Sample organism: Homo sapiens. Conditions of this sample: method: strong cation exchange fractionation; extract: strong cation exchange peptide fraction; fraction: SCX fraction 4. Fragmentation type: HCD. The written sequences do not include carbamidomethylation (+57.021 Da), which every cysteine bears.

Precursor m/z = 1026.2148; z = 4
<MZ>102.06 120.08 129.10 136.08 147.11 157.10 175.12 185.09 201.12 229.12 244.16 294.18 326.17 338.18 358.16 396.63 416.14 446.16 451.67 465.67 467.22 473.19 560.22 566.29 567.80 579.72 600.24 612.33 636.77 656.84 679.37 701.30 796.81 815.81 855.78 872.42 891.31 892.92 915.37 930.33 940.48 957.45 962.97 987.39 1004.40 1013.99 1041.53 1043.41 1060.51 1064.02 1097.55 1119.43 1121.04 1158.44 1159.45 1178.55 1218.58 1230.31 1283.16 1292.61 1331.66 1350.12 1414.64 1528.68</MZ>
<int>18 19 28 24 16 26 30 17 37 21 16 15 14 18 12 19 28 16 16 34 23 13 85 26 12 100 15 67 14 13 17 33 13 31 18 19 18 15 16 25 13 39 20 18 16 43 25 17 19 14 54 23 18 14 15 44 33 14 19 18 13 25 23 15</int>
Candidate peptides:
#1 [+42.0106]-HDGHDDDVIDIEDDLDDVIEEVEDSKPDTTAPPSSPK - 0.85
Chemical formula: C171H261N43O74; Error: +7.8 ppm; Explained intensity: 32%; Backbone bonds with an ion: 13 of 36; Taxon: Homo sapiens
Fragment annotation: y6 = 612.33, y11 = 1097.55, y22++ = 1178.55, y19++ = 1013.99, y18++ = 957.45, y1-H2O = 129.10, y3-H2O++ = 157.10, y25++ = 1350.12, y26++ = 1414.64, y24++ = 1292.61, immonium E = 102.06, y21++ = 1121.04, y1 = 147.11, y2 = 244.16, y17++ = 892.92, internal-DIED = 473.19, y13++ = 656.84, internal-DIE = 358.16